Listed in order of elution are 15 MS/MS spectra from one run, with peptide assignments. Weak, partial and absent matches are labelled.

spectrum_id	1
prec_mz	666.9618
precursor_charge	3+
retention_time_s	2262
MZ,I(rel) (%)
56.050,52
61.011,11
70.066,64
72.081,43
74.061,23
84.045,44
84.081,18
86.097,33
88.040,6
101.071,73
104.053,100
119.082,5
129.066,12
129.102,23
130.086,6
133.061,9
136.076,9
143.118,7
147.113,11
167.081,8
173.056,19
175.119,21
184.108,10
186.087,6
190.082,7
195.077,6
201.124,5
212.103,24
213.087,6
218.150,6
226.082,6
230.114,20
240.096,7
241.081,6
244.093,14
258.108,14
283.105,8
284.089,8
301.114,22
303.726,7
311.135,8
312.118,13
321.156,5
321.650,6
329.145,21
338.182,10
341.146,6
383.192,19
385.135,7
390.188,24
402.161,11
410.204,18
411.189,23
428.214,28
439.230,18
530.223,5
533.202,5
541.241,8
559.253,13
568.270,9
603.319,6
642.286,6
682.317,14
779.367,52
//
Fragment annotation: 70.066 immonium P, 72.081 immonium V, 74.061 immonium T, 84.045 immonium E-H2O, 88.040 immonium D, 101.071 a1, 104.053 immonium M, 136.076 immonium Y, 173.056 GD internal, 175.119 y1, 184.108 PN-CO internal, 186.087 QG internal, 212.103 PN internal, 230.114 a2, 240.096 b2-H2O, 241.081 b2-NH3, 244.093 DQ internal, 258.108 b2, 301.114 QGD internal, 311.135 b3-H2O, 312.118 b3-NH3, 321.156 y2-NH3, 329.145 b3, 338.182 y2, 341.146 PNE internal, 390.188 y6++, 402.161 TQGD internal, 410.204 b4-H2O, 411.189 b4-NH3, 428.214 b4, 439.230 y3, 541.241 b5-H2O, 559.253 b5, 568.270 y4, 642.286 b6-H2O, 682.317 y5, 779.367 y6
Sequences that fit:
* QEAVMTQGDQMPNETYR via the M+1 peak, 0.99

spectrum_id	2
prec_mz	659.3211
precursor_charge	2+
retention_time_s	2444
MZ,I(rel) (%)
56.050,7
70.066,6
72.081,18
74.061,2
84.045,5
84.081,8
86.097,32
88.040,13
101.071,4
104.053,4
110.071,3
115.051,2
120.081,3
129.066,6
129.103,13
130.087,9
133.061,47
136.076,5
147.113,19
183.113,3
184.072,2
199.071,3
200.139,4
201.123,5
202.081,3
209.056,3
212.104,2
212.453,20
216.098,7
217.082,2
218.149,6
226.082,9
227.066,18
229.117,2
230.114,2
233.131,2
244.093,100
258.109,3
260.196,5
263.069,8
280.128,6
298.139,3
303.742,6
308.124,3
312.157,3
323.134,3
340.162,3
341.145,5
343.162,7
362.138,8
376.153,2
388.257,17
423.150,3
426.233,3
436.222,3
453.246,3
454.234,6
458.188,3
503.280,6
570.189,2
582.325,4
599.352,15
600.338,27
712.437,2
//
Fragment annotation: 70.066 immonium P, 72.081 immonium V, 84.045 immonium Q-NH3, 84.081 immonium K-NH3, 86.097 immonium L/I, 88.040 a1, 101.071 immonium Q, 104.053 immonium M, 129.066 GA internal, 129.103 y1-H2O, 130.087 y1-NH3, 147.113 y1, 216.098 a2, 226.082 b2-H2O, 227.066 b2-NH3, 244.093 b2, 260.196 y2, 263.069 DM(+15.99) internal, 341.145 PN(+0.98)GA internal, 343.162 b3, 362.138 VDM(+15.99) internal, 376.153 DM(+15.99)L internal, 388.257 y4, 458.188 b4, 503.280 y5, 600.338 y6
Sequences that fit:
* DQVDM(+15.99)LPN(+0.98)GAIK, 0.98

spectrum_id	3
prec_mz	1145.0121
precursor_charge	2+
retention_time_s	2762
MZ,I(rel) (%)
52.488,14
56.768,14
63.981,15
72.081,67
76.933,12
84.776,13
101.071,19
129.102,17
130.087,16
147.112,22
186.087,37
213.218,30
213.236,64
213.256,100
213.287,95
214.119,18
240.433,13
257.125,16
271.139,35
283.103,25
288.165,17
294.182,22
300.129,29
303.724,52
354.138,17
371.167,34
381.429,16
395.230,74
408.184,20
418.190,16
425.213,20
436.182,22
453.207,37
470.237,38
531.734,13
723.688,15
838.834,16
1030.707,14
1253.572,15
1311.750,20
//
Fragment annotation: 72.081 immonium V, 101.071 immonium Q, 129.102 y1-H2O, 130.087 y1-NH3, 147.112 y1, 214.119 b2, 257.125 GQA internal, 271.139 b3, 294.182 y2, 300.129 NGQ internal, 371.167 NGQA internal, 395.230 y3, 453.207 b5-NH3, 470.237 b5
Sequences that fit:
* VNGQAVDFTM(+15.99)DNDQDQVTFK via the M+1 peak, 0.90

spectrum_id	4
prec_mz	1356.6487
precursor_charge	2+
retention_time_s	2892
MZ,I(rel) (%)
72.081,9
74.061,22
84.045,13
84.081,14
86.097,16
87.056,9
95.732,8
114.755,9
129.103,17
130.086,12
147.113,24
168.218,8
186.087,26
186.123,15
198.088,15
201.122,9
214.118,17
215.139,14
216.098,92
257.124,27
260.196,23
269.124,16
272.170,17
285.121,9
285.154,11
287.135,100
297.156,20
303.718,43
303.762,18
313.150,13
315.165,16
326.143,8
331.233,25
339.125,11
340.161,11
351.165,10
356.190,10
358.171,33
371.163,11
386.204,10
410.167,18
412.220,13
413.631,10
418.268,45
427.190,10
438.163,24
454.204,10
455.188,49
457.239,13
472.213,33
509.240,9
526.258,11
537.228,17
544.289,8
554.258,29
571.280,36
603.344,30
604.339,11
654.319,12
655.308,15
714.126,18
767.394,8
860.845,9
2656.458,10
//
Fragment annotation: 72.081 immonium V, 74.061 a1, 84.045 immonium E-H2O, 84.081 immonium K-NH3, 86.097 immonium L/I, 87.056 immonium N, 129.103 y1-H2O, 130.086 y1-NH3, 147.113 y1, 186.087 NA internal, 186.123 NV-CO internal, 198.088 b2-H2O, 201.122 VT internal, 214.118 NV internal, 215.139 TL internal, 216.098 b2, 257.124 NAA internal, 260.196 y2, 269.124 b3-H2O, 285.154 ANV internal, 287.135 b3, 297.156 NVT-H2O internal, 315.165 NVT internal, 331.233 y3, 340.161 b4-H2O, 356.190 AANV internal, 358.171 b4, 386.204 ANVT internal, 418.268 y4, 454.204 b5-H2O, 455.188 b5-NH3, 472.213 b5, 554.258 b6-NH3, 571.280 b6, 603.344 y6, 654.319 b7-H2O, 655.308 b7-NH3, 767.394 b8-H2O
Sequences that fit:
* TNAANVTLTQDGSQAELDDYGQSALK via the M+2 peak, 0.90

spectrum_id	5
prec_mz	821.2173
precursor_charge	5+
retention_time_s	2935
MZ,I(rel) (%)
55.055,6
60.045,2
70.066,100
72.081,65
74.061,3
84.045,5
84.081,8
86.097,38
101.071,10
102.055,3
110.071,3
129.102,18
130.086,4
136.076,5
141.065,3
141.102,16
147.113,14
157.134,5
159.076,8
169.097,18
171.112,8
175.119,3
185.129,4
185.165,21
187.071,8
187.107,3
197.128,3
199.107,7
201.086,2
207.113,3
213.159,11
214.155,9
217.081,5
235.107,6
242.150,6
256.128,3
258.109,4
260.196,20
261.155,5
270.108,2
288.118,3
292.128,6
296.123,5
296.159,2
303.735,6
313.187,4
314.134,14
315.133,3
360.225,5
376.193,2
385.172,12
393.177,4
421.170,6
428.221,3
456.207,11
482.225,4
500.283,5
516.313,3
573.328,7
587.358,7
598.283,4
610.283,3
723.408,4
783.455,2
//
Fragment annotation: 60.045 immonium S, 70.066 immonium P, 72.081 immonium V, 74.061 y1++, 84.045 immonium E-H2O, 84.081 immonium K-NH3, 86.097 immonium L/I, 101.071 immonium Q, 102.055 immonium E, 110.071 immonium H, 129.102 y1-H2O, 130.086 y1-NH3, 141.065 AS-H2O internal, 141.102 PA-CO internal, 147.113 y1, 159.076 AS internal, 169.097 PA internal, 171.112 LG internal, 185.165 a2, 187.071 GE internal, 187.107 SV internal, 197.128 VP internal, 199.107 PT internal, 201.086 EA internal, 213.159 b2, 217.081 SE internal, 256.128 PAS internal, 258.109 DAA internal, 260.196 y2, 270.108 GET-H2O internal, 288.118 GET internal, 296.123 PTD-H2O internal, 314.134 PTD internal, 376.193 b7++, 385.172 PASE internal, 456.207 PASEA internal, 482.225 PAPTD internal, 573.328 y5, 783.455 y7
Sequences that fit:
* VLGETNHWLKPASEASVPAPTDAASQDGTEEKPLPTDIK via the M+2 peak, 0.60

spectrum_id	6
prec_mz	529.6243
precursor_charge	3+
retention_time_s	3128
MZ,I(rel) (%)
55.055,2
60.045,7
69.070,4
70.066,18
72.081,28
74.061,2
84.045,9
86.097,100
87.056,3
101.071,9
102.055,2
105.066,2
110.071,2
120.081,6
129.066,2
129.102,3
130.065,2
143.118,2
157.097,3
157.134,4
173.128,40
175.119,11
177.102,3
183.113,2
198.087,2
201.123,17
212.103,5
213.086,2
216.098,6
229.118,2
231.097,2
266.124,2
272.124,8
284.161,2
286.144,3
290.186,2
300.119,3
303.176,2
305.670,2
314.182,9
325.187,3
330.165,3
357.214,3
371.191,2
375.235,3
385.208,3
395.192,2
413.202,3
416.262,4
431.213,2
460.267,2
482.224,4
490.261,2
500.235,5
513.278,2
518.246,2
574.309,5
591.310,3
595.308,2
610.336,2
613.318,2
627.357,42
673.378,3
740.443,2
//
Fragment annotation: 60.045 a1, 70.066 immonium P, 74.061 immonium T, 84.045 immonium E-H2O, 86.097 immonium L/I, 87.056 immonium N, 101.071 immonium Q, 102.055 immonium E, 173.128 a2, 175.119 y1, 183.113 b2-H2O, 198.087 SQ-H2O internal, 201.123 b2, 212.103 PN internal, 213.086 ET-H2O internal, 216.098 SQ internal, 231.097 ET internal, 303.176 y2, 305.670 y5-NH3++, 314.182 y5++, 325.187 IPN internal, 330.165 b3, 413.202 b4-H2O, 416.262 y3, 431.213 b4, 500.235 b5-H2O, 513.278 y4-NH3, 518.246 b5, 610.336 y5-NH3, 613.318 b6-H2O, 627.357 y5, 740.443 y6
Sequences that fit:
* SIETSLSQIPNLQR via the M+1 peak, 0.99

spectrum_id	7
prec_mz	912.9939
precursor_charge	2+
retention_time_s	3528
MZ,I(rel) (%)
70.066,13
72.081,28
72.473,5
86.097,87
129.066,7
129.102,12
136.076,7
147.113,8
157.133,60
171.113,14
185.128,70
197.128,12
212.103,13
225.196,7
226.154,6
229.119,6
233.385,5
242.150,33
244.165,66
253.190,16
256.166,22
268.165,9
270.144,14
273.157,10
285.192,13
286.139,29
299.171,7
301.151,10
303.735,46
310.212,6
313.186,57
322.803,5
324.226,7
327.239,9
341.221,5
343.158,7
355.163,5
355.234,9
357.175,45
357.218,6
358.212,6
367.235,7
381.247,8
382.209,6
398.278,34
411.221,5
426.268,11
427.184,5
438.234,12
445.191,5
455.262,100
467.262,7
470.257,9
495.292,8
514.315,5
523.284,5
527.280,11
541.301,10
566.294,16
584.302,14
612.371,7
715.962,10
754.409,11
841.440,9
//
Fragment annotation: 70.066 immonium P, 72.081 immonium V, 86.097 immonium L/I, 129.066 AG internal, 129.102 y1-H2O, 147.113 y1, 157.133 a2, 171.113 GL internal, 185.128 b2, 212.103 PN internal, 226.154 y2-H2O, 229.119 LD internal, 242.150 LAG internal, 244.165 y2, 256.166 b3, 285.192 a4, 286.139 GLD internal, 313.186 b4, 355.234 LAGL internal, 357.175 AGLD internal, 358.212 y3, 398.278 a5, 426.268 b5, 438.234 y4-NH3, 445.191 DVTE internal, 455.262 y4, 523.284 b6-H2O, 541.301 b6, 566.294 y5-H2O, 584.302 y5, 754.409 y7, 841.440 y8
Sequences that fit:
* ALAGLDVTELSGIEPNPK via the M+1 peak, 0.99

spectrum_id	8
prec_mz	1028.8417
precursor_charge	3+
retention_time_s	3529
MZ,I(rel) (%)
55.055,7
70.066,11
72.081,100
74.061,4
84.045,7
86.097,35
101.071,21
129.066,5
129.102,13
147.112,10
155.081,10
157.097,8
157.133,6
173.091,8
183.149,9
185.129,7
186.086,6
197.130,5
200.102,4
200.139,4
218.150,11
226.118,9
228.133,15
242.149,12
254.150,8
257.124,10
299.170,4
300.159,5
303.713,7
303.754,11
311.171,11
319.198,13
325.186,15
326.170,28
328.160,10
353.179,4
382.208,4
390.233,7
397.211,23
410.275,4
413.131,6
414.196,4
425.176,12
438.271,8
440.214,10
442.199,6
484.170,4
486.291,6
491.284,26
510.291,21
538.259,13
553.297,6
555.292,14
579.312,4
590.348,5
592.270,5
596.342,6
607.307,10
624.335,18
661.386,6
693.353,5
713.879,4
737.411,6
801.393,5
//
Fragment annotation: 72.081 immonium V, 74.061 y1++, 84.045 immonium E-H2O, 86.097 immonium L/I, 101.071 a2, 129.066 b2, 129.102 y1-H2O, 147.112 y1, 155.081 AT-H2O internal, 157.097 GV internal, 157.133 AL-CO internal, 173.091 AT internal, 185.129 AL internal, 186.086 GQ internal, 200.102 QA internal, 200.139 y2-H2O, 218.150 y2, 228.133 NI internal, 242.149 LQ internal, 257.124 b3, 299.170 ANI internal, 319.198 y3, 328.160 b4, 390.233 y4, 414.196 ANID internal, 425.176 b5-NH3, 442.199 b5, 491.284 y5, 538.259 b6-NH3, 555.292 b6, 590.348 y6, 661.386 y7
Sequences that fit:
* AGQANIDGAADAAGVATALQN(+0.98)GEAAVDAVTATAK, 0.80
* AGQANIDGAADAAGVATALQ(+0.98)NGEAAVDAVTATAK, 0.05

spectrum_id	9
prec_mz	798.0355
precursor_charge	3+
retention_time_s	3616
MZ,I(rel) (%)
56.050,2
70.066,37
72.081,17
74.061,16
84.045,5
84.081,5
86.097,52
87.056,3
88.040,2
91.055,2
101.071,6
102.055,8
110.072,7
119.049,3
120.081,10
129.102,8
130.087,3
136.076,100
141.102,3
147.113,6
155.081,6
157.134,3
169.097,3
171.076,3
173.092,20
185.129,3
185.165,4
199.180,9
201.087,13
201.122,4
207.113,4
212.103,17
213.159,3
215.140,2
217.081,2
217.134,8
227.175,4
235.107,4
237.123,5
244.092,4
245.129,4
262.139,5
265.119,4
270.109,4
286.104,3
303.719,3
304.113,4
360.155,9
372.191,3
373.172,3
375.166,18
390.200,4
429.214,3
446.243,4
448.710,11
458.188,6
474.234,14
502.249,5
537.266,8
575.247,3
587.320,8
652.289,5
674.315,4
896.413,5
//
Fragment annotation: 70.066 immonium P, 72.081 immonium V, 74.061 y1++, 84.045 immonium E-H2O, 84.081 immonium K-NH3, 86.097 immonium L/I, 87.056 immonium N, 88.040 immonium D, 101.071 immonium Q, 102.055 immonium E, 120.081 immonium F, 129.102 y1-H2O, 130.087 y1-NH3, 136.076 immonium Y, 141.102 AP-CO internal, 147.113 y1, 169.097 AP internal, 173.092 a2, 185.165 VI-CO internal, 201.087 b2, 201.122 IS internal, 207.113 YA-CO internal, 212.103 PN internal, 213.159 VI internal, 217.081 TD internal, 217.134 PF-CO internal, 235.107 YA internal, 237.123 TY-CO internal, 244.092 QD internal, 245.129 PF internal, 262.139 y2, 265.119 TY internal, 286.104 STD-H2O internal, 304.113 STD internal, 360.155 PFD internal, 372.191 y3-H2O, 373.172 y3-NH3, 375.166 PNY internal, 390.200 y3, 448.710 y7++, 474.234 PNYV internal, 537.266 y4, 575.247 b5, 587.320 PNYVI internal, 652.289 y5, 674.315 b6, 896.413 y7
Sequences that fit:
* AEPNYVISTDATYAPFDFQDK, 0.90

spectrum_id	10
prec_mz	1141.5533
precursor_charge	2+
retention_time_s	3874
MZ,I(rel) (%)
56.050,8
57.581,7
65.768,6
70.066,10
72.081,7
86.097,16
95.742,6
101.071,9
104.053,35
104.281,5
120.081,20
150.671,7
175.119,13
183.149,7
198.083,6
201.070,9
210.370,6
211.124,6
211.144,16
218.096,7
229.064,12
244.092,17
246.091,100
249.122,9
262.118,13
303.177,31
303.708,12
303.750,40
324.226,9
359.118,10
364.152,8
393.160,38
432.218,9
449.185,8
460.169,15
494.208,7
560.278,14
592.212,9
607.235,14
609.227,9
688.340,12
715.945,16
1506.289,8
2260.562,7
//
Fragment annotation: 70.066 immonium P, 86.097 immonium L/I, 101.071 immonium Q, 104.053 immonium M, 120.081 immonium F, 175.119 y1, 183.149 PL-CO internal, 211.144 PL internal, 218.096 a2, 229.064 b2-NH3, 244.092 DQ internal, 246.091 b2, 249.122 FT internal, 262.118 NF internal, 303.177 y3, 324.226 PLI internal, 359.118 DQD internal, 364.152 FTD internal, 393.160 b3, 432.218 y4, 460.169 TDQD internal, 494.208 b4, 560.278 y5, 592.212 b5-NH3, 609.227 b5, 688.340 y6
Sequences that fit:
* MNFTDQDPLIFSAIQQEGAR via the M+1 peak, 0.90

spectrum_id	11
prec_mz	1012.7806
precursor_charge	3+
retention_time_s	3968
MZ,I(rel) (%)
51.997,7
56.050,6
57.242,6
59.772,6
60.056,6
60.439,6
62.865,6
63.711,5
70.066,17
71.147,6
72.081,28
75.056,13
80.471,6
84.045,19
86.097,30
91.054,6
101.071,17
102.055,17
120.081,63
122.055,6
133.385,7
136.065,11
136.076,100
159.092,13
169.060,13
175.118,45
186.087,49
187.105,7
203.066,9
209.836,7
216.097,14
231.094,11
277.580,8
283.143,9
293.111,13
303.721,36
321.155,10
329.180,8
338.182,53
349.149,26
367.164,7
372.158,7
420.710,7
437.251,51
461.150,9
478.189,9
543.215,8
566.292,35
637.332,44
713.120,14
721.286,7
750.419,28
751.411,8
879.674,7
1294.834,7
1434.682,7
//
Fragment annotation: 72.081 immonium V, 84.045 immonium E-H2O, 86.097 immonium L/I, 101.071 immonium Q, 102.055 immonium E, 120.081 immonium F, 136.076 immonium Y, 159.092 immonium W, 169.060 b2-NH3, 175.118 y1, 186.087 b2, 203.066 SD internal, 216.097 SQ internal, 293.111 YE internal, 321.155 a3, 329.180 SQL internal, 338.182 y2, 349.149 b3, 437.251 y3, 461.150 SDEE internal, 478.189 b4, 566.292 y4, 637.332 y5, 721.286 b6, 750.419 y6
Sequences that fit:
* GQYEGWYSVSDEEYFTESQLAEVYR via the M+1 peak, 0.90

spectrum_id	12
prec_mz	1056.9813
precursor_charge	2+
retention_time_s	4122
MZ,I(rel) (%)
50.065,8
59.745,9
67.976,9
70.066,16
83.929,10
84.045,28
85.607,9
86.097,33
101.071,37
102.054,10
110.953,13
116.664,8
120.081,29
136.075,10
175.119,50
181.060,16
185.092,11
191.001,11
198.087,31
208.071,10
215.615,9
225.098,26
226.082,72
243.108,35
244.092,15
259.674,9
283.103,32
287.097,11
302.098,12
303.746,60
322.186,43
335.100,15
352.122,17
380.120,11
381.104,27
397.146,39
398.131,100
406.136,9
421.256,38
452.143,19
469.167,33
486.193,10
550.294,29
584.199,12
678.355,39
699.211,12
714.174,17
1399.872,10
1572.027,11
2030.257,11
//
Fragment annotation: 84.045 immonium E-H2O, 86.097 immonium L/I, 101.071 a1, 102.054 immonium E, 120.081 immonium F, 175.119 y1, 225.098 b2-H2O, 226.082 b2-NH3, 243.108 b2, 244.092 GDA internal, 283.103 b3-NH3, 287.097 NGD internal, 302.098 DAD internal, 322.186 y2, 397.146 b4-H2O, 398.131 b4-NH3, 421.256 y3, 469.167 b5-NH3, 486.193 b5, 550.294 y4, 584.199 b6-NH3, 678.355 y5
Sequences that fit:
* QNGDADDFDLETIQEVFR via the M+1 peak, 0.90

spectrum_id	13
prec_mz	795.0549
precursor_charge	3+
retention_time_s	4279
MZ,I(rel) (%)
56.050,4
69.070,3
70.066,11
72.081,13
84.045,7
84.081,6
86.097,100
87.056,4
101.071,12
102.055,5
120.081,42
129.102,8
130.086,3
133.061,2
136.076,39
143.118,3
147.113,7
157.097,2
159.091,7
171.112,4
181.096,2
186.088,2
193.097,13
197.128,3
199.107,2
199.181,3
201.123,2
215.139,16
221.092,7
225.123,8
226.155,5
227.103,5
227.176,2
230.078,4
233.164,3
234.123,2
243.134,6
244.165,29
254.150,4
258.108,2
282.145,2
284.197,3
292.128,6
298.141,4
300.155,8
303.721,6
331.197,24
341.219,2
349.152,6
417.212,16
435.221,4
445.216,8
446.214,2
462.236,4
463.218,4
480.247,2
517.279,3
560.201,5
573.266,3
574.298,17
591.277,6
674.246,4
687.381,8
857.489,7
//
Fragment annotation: 70.066 immonium P, 84.045 immonium E-H2O, 84.081 immonium K-NH3, 86.097 immonium L/I, 87.056 immonium N, 101.071 immonium Q, 102.055 a1, 120.081 immonium F, 129.102 y1-H2O, 130.086 y1-NH3, 136.076 immonium Y, 143.118 LG-CO internal, 147.113 y1, 157.097 y3-H2O++, 159.091 immonium W, 171.112 LG internal, 193.097 GY-CO internal, 199.107 PE-CO internal, 199.181 LL-CO internal, 215.139 a2, 221.092 GY internal, 225.123 b2-H2O, 226.155 y2-H2O, 227.103 PE internal, 227.176 LL internal, 230.078 DN internal, 243.134 b2, 244.165 y2, 282.145 b3-H2O, 284.197 IGL internal, 292.128 YQ internal, 298.141 PEA internal, 300.155 b3, 331.197 y3, 341.219 GLLG internal, 349.152 GYQ internal, 435.221 a4, 462.236 LGYQ internal, 463.218 b4, 517.279 y4, 560.201 PEAM(+15.99)D internal, 573.266 b5-H2O, 574.298 y5, 591.277 b5, 674.246 PEAM(+15.99)DN internal, 687.381 y6, 857.489 y8
Sequences that fit:
* ELGYQPEAM(+15.99)DNFIGLLGWSPK via the M+2 peak, 0.95
* ELGYQPEAM(+15.99)DN(+0.98)FIGLLGWSPK via the M+1 peak, 0.05
The 1 Da shift has two readings: isotope or deamidation.

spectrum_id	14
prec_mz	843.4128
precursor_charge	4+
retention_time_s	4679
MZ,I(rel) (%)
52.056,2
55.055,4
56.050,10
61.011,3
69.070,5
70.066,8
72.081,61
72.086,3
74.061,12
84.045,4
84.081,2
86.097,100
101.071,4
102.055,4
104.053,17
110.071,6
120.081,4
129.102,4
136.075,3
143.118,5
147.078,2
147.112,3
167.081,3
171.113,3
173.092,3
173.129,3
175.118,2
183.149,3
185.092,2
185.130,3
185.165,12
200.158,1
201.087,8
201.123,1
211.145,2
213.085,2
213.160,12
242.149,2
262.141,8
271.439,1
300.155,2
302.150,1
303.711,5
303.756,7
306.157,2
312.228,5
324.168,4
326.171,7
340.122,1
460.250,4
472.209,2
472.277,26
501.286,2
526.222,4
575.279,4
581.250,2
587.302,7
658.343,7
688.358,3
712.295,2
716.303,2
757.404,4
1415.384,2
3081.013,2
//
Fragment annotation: 70.066 immonium P, 72.081 immonium V, 74.061 y1++, 84.045 immonium E-H2O, 84.081 immonium K-NH3, 86.097 immonium L/I, 102.055 immonium E, 104.053 immonium M, 110.071 immonium H, 120.081 immonium F, 129.102 y1-H2O, 136.075 immonium Y, 143.118 GI-CO internal, 147.112 y1, 171.113 GI internal, 173.092 AE-CO internal, 173.129 TV-CO internal, 183.149 PL-CO internal, 185.092 PD-CO internal, 185.130 IA internal, 201.087 AE internal, 201.123 TV internal, 211.145 PL internal, 213.085 PD internal, 242.149 GIA internal, 262.141 y2, 300.155 AEV internal, 306.157 b3-H2O, 324.168 b3, 326.171 DPL internal, 472.277 y4, 526.222 b5, 587.302 y5, 658.343 y6, 712.295 b6, 757.404 y7
Sequences that fit:
* SVHSDWPDDIHYPFLTTVMGIAEVADPLDK via the M+2 peak, 0.90

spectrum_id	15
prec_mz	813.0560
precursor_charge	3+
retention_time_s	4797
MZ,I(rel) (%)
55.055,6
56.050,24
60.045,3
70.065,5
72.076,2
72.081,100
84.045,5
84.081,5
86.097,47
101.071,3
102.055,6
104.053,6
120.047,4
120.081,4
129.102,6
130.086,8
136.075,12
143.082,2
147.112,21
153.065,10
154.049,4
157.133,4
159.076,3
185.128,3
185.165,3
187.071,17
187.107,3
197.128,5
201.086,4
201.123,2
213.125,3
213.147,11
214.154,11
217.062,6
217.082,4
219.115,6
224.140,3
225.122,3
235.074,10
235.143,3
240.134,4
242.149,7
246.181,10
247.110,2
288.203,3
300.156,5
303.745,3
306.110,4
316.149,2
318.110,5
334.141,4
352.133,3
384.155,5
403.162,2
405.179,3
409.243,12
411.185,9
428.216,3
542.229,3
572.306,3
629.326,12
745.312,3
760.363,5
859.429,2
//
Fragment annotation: 60.045 immonium S, 72.081 immonium V, 84.045 immonium E-H2O, 84.081 immonium K-NH3, 86.097 immonium L/I, 101.071 a1, 102.055 immonium E, 104.053 immonium M, 129.102 y1-H2O, 130.086 y1-NH3, 136.075 immonium Y, 147.112 y1, 159.076 AS internal, 187.071 GE internal, 187.107 VS internal, 214.154 a2, 217.062 SM(+15.99)-H2O internal, 217.082 SE internal, 219.115 M(+15.99)V-CO internal, 224.140 b2-H2O, 225.122 b2-NH3, 235.074 SM(+15.99) internal, 242.149 b2, 246.181 y2, 247.110 M(+15.99)V internal, 300.156 LGE internal, 306.110 ASM(+15.99) internal, 316.149 VSE internal, 318.110 GEM internal, 334.141 SM(+15.99)V internal, 352.133 MGY internal, 384.155 GYY internal, 405.179 VASM(+15.99) internal, 409.243 y3, 411.185 b4-NH3, 428.216 b4, 542.229 b5-NH3, 572.306 y4, 629.326 y5, 745.312 b7, 760.363 y6, 859.429 y7
Sequences that fit:
* QLGEMGELVASM(+15.99)VSEVMGYYVK via the M+1 peak, 0.90

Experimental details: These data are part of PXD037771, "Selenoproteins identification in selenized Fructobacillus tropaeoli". organism=Fructobacillus tropaeoli. Cell-free extract separated by SEC (Superdex 200) with ICP-MS detection of Se; main peak collected, reduced (DTT), alkylated (iodoacetamide), trypsin digested on filter; nanoLC C18 90 min gradient, Q Exactive HF MS/MS. Recorded for this sample: strain: CRL 2034; material: cell-free extract; medium: MRSf; time: 24 h growth; extract: size-exclusion chromatography selenium peak fraction, trypsin digest. The peptides result from digestion with trypsin. Precursors were fragmented using HCD; instrument: Q Exactive HF.